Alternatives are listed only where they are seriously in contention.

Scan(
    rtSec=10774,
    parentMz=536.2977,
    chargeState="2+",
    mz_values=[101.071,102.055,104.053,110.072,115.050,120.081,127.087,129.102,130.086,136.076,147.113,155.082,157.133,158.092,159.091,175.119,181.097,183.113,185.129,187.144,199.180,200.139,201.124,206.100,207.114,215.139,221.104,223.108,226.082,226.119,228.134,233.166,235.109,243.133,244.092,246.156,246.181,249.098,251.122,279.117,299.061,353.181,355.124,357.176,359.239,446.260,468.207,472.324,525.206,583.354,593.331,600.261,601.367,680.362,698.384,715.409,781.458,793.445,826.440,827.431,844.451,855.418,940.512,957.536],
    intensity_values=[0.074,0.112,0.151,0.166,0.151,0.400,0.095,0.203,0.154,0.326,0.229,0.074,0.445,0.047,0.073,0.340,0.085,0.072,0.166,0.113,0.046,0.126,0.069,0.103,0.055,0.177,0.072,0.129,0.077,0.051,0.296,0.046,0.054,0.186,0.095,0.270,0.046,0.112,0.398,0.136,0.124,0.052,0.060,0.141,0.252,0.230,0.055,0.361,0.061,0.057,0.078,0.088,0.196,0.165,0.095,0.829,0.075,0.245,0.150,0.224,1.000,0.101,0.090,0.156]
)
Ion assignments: y1 (175.119), y2 (246.156), y3 (359.239), y4 (472.324), y5 (601.367), y6 (715.409), y7 (844.451), y8 (957.536), b1 (115.050), b2 (228.134), b3 (357.176), b5 (600.261), y1-NH3 (158.092), y5-H2O (583.354), y6-NH3 (698.384), y7-NH3 (827.431), y8-NH3 (940.512), a2 (200.139), int LA-CO (157.133), int LA (185.129), int IE-CO (215.139), int EN-H2O (226.082), int IE (243.133), int EN (244.092), immonium E (102.055)
Peptide: [Carbamyl]-AIENELLAR, 0.90
Mods: carbamylation on the N-terminus | Chemical formula: C45H78N14O16 | Theoretical neutral mass: 1070.5720 Da | Share of listed intensity explained: 55% | Cleavages seen: 8 of 8 | Precursor neutral mass: 1070.581 Da | Order not shown by the fragments: none

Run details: Sample source (organism): Homo sapiens. Conditions of this sample: material: cell line; strain: KURAMOCHI. Cleavage enzyme: trypsin. The peptide ions were fragmented by HCD.